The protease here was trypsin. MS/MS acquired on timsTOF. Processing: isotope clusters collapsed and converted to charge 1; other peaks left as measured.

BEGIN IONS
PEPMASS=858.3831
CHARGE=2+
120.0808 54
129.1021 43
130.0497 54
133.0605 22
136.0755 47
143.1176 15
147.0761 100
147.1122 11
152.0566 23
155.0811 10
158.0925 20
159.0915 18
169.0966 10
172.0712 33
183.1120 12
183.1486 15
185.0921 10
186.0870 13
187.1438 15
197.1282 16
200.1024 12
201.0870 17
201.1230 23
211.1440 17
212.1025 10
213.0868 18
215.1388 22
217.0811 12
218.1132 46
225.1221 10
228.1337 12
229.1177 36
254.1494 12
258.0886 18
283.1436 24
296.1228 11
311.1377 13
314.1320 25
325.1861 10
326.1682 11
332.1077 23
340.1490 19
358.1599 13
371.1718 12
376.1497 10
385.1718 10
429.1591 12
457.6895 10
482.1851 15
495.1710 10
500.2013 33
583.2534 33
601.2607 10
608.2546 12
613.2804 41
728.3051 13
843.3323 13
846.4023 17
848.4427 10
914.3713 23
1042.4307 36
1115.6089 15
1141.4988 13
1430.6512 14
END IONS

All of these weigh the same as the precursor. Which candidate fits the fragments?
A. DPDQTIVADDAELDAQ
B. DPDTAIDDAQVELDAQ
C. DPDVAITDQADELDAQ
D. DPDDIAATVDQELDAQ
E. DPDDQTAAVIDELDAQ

Option B. Matched b and y ions stand at 4 for A, 11 for B, 4 for C, 4 for D and 4 for E.

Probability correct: 98%
Peak assignments: 130.0497: y1-17 | 147.0761: y1 | 185.0921: a2 | 200.1024: y2-18 | 201.0870: y2-17 | 213.0868: b2 | 218.1132: y2 | 296.1228: int PDT-18 | 314.1320: int PDT | 340.1490: int ELD-18 | 358.1599: int ELD | 385.1718: int PDTA | 429.1591: b4 | 482.1851: b5-18 | 500.2013: b5 | 613.2804: b6 | 728.3051: b7 | 843.3323: b8 | 914.3713: b9 | 1042.4307: b10 | 1141.4988: b11